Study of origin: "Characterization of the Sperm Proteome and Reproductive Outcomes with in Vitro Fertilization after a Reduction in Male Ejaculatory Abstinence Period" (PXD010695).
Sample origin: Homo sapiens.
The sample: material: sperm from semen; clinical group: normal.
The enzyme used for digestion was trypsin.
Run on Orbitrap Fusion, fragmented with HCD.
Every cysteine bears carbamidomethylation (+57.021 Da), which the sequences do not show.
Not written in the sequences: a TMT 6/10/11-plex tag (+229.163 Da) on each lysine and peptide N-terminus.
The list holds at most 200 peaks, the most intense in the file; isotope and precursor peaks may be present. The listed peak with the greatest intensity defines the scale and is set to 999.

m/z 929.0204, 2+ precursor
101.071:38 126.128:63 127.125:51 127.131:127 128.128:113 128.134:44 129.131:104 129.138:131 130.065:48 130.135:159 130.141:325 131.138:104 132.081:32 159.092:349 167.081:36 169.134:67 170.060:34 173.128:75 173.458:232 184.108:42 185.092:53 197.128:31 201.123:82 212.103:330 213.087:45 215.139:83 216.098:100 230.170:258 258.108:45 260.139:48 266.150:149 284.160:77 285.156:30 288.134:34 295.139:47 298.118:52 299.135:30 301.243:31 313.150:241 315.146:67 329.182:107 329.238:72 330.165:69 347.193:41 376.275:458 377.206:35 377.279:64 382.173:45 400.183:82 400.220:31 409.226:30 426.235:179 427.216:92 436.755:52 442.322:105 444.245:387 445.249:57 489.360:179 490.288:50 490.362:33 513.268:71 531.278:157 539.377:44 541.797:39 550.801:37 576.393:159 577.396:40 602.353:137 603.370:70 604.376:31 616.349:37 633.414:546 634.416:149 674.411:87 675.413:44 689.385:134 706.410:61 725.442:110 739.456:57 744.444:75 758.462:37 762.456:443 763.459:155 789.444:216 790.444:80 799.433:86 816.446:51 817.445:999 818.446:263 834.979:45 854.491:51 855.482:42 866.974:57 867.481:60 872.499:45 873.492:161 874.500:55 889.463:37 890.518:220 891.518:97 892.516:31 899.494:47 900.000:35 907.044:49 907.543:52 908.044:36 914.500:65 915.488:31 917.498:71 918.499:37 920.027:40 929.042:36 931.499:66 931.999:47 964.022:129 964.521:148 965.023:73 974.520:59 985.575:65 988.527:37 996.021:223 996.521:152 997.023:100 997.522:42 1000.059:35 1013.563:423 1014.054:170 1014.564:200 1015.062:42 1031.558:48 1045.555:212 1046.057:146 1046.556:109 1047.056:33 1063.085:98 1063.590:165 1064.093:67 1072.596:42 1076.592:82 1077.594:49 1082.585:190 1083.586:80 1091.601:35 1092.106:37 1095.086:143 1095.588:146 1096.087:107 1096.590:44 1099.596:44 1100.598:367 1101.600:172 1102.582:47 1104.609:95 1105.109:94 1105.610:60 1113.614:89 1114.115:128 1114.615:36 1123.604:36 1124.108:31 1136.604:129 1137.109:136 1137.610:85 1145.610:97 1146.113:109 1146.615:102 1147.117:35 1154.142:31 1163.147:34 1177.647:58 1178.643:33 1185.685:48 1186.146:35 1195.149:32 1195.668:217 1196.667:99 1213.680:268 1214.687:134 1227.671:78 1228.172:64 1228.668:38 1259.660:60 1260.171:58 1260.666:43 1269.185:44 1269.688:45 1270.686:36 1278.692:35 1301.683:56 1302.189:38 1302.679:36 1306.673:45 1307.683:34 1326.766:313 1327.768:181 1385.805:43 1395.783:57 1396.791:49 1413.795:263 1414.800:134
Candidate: VLCSQPVSILSPNTL - 99%
PTMs: only the fixed ones; Chemical formula: C79[13C]4H142N19[15N]O25S; Mass error: -1.0 ppm; Cleavages seen: 12 of 14; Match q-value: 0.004; Precursor neutral mass: 1856.026 Da; Order not shown by the fragments: N13-L15
Ions assigned: {"817.45": "b5", "1013.56": "b7", "444.25": "y4", "1100.60": "b8", "130.14": "reporter", "1326.77": "b10", "1213.68": "b9", "1413.80": "b11", "818.45": "b5 isotope", "230.17": "tag ion", "313.15": "int SQP", "1195.67": "b9-H2O", "789.44": "a5", "1014.56": "b7 isotope", "1082.59": "b8-H2O", "1327.77": "b10 isotope", "426.24": "y4-H2O", "1101.60": "b8 isotope", "130.14": "reporter", "531.28": "y5", "266.15": "int PVS-H2O", "602.35": "b3", "1414.80": "b11 isotope", "689.39": "b4", "1214.69": "b9 isotope", "129.14": "reporter", "127.13": "reporter", "128.13": "reporter", "329.18": "y3-H2O", "442.32": "b2", "129.13": "reporter", "131.14": "reporter", "1196.67": "b9-H2O isotope", "427.22": "y4-NH3", "799.43": "b5-H2O", "215.14": "y2-H2O", "400.18": "int SPNT", "790.44": "a5 isotope", "1083.59": "b8-H2O isotope", "284.16": "int PVS", "329.24": "b1", "513.27": "y5-H2O", "330.17": "y3-NH3", "914.50": "b6", "985.58": "a7", "126.13": "reporter", "1395.78": "b11-H2O", "445.25": "y4 isotope", "127.13": "reporter", "1396.79": "b11-H2O isotope", "1185.69": "a9", "295.14": "int SQP-H2O", "128.13": "reporter", "1385.81": "a11", "1072.60": "a8", "347.19": "y3", "101.07": "Imm-Q", "301.24": "a1", "299.14": "int SPN"}